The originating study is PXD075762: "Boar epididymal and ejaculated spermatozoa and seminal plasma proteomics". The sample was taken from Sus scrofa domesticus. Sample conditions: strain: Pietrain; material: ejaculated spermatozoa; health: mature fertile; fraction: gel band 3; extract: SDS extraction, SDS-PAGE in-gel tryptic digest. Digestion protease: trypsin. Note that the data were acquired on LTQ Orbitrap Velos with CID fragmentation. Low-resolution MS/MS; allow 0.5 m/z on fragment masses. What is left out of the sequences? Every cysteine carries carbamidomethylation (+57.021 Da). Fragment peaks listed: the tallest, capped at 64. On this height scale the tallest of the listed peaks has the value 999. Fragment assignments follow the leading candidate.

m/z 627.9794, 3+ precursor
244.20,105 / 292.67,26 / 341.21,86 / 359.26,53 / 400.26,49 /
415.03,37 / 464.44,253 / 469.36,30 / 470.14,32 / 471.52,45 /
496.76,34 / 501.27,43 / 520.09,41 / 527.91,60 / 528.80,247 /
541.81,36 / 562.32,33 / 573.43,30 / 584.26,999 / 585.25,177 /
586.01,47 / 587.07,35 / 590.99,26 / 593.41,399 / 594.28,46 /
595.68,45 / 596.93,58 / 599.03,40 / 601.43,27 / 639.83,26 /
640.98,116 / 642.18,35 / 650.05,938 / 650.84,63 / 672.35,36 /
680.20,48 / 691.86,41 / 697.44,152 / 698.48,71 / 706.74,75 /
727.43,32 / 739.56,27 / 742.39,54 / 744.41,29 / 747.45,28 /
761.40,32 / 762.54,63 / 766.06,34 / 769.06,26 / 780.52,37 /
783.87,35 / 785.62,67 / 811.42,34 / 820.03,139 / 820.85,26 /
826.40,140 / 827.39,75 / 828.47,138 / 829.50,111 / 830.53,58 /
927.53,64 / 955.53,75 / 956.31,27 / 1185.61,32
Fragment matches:
584.26: y5
650.05: b11++
593.41: b10++
464.44: b8++
528.80: b9++
585.25: y5 M+1
697.44: y6
826.40: y7
820.03: b14++
828.47: b7
640.98: b11-H2O++
244.20: y2
341.21: b3-H2O or y3-H2O
827.39: y7 M+1
955.53: y8
927.53: b8
527.91: y9++
1185.61: b10
292.67: y5++
First choice: TTRPWGEVEELPQDPK, probability 0.90
Formula: C83H128N22O28
Monoisotopic mass: 1880.9268 Da
Backbone bonds with an ion: 6 of 15
Measured neutral mass: 1880.916 Da
Order not shown by the fragments: T1-E7, P12-D14, P15-K16